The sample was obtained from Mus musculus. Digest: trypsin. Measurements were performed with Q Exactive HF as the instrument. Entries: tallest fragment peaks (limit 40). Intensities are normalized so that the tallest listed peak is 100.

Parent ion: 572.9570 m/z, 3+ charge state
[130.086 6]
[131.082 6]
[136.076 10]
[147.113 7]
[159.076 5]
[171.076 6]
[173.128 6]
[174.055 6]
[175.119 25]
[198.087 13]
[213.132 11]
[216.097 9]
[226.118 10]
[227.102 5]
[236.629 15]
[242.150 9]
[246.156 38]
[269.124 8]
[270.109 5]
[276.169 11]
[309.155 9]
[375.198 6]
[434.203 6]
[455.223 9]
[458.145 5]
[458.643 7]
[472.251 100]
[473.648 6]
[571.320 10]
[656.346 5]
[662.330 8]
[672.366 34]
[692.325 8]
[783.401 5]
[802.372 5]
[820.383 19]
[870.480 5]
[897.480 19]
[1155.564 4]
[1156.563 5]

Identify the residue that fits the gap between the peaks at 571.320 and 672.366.
The gap amounts to 101.046; the matching residue is threonine (T) at residue mass 101.048.

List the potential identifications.
1. GASAFKEEPQTVPEAR, probability 0.99

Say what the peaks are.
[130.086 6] ?
[131.082 6] internal AS-CO
[136.076 10] ?
[147.113 7] ?
[159.076 5] internal AS
[171.076 6] ?
[173.128 6] ?
[174.055 6] ?
[175.119 25] y1
[198.087 13] b3-H2O
[213.132 11] ?
[216.097 9] b3
[226.118 10] internal PQ
[227.102 5] internal EP
[236.629 15] y4++
[242.150 9] ?
[246.156 38] y2
[269.124 8] b4-H2O
[270.109 5] ?
[276.169 11] internal FK
[309.155 9] ?
[375.198 6] y3
[434.203 6] b5
[455.223 9] y4-NH3
[458.145 5] ?
[458.643 7] ?
[472.251 100] y4
[473.648 6] ?
[571.320 10] y5
[656.346 5] ?
[662.330 8] ?
[672.366 34] y6
[692.325 8] ?
[783.401 5] y7-NH3
[802.372 5] b8-H2O
[820.383 19] b8
[870.480 5] ?
[897.480 19] y8
[1155.564 4] y10
[1156.563 5] y10 isotope

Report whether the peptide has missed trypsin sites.
Yes: after K6 (1 in all).

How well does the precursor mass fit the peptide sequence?
Expected m/z 572.9566; deviation +0.8 ppm.

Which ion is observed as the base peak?
The annotation at m/z 472.251 is y4, which stands for the last 4 residues (PEAR), charge 1+.